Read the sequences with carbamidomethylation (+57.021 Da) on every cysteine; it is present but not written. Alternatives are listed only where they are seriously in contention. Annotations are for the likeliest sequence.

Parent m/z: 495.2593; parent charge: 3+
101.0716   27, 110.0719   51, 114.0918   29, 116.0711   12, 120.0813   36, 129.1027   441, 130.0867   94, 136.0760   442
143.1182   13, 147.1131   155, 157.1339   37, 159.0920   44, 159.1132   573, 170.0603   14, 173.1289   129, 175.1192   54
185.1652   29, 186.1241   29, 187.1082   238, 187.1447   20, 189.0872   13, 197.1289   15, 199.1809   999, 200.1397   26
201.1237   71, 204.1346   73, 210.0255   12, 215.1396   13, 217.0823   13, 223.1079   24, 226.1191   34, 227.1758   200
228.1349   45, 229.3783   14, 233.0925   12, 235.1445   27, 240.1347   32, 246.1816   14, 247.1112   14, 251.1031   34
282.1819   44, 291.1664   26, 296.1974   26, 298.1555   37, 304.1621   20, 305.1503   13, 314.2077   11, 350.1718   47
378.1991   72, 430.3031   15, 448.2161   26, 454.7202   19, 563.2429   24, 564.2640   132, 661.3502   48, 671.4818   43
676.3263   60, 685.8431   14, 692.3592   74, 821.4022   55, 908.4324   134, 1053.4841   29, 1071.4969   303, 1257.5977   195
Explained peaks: 147.1131 (y1), 204.1346 (y2), 291.1664 (y3), 378.1991 (y4), 564.2640 (y6), 692.3592 (y7), 821.4022 (y8), 908.4324 (y9), 454.7202 (y9^2), 1071.4969 (y10), 1257.5977 (y12), 685.8431 (y13^2), 227.1758 (b2), 314.2077 (b3), 129.1027 (y1-H2O), 130.0867 (y1-NH3), 186.1241 (y2-H2O), 187.1082 (y2-NH3), 1053.4841 (y10-H2O), 296.1974 (b3-H2O), 199.1809 (a2), 173.1289 (internal IS-CO), 189.0872 (internal SE-CO), 201.1237 (internal IS), 217.0823 (internal SE), 223.1079 (internal YS-CO), 233.0925 (internal YS-H2O), 251.1031 (internal YS), 350.1718 (internal SVY), 136.0760 (imm(Y))
Candidates:
1) LISVYSEKGESSGK: 0.99
Formula: C64H106N16O24
Bond coverage: 12 of 13
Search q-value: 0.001
Source protein: Large ribosomal subunit protein uL4 (Rpl4, Q9D8E6)
Protein's organism: Mus musculus
Precursor neutral mass: 1482.756 Da
Specificity: one end was not made by the enzyme

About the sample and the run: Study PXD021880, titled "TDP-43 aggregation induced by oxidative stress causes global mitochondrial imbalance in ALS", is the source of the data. Material from Mus musculus was analysed. Digested with trypsin. Note that the instrument was Q Exactive HF. Fragment m/z values are singly charged equivalents where a charge could be assigned, and as recorded otherwise.